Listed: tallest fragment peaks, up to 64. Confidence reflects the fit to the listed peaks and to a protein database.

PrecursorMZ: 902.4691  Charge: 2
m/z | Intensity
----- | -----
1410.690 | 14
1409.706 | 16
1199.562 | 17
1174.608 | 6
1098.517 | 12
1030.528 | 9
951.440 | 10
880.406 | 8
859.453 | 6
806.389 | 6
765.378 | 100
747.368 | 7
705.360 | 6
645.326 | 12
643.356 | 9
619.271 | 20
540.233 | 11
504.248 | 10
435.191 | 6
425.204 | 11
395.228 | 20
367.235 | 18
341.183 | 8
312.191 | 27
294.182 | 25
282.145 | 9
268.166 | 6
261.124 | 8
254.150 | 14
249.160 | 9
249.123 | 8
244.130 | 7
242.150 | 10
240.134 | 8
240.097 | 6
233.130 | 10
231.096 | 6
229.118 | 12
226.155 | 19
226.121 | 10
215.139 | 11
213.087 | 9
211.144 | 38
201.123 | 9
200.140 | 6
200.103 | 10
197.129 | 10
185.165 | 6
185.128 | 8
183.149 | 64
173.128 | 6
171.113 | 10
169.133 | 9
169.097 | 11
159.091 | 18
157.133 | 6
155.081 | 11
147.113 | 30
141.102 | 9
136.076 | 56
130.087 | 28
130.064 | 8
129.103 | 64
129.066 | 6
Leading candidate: [Gln->pyro-Glu]-QGILPLTFADPKDYDK, 0.90
Modifications: cyclisation to pyroglutamate on the N-terminus | Elemental formula: C84H126N18O26 | Calculated monoisotopic mass: 1802.9091 Da | Measured neutral mass: 1802.924 Da | Order taken from the database: Q1-I3, P5-L6, P11-K12, Y14-D15
Annotation:
147.113  y1
425.204  y3
540.233  y4
765.378  y6
880.406  y7
951.440  y8
1098.517  y9
1199.562  y10
1409.706  y12
705.360  y12 2+
282.145  b3
395.228  b4
129.103  y1-H2O
130.087  y1-NH3
244.130  y2-H2O
747.368  y6-H2O
254.150  a3
367.235  a4
294.182  internal PLT-H2O
312.191  internal PLT
341.183  internal DPK
435.191  internal TFAD
504.248  internal PKDY
619.271  internal PKDYD
645.326  internal PLTFAD
136.076  Imm-Y

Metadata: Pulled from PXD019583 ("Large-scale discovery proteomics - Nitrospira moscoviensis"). Species: Nitrospira moscoviensis. Recorded for this sample: strain: M-1; genome: NZ_CP011801.1; material: cells; medium: NOB mineral salts medium with nitrite; setting: membrane bioreactor, steady state; extract: membrane protein fraction (DDM solubilised). Protease: trypsin. Instrument for these spectra: Q Exactive.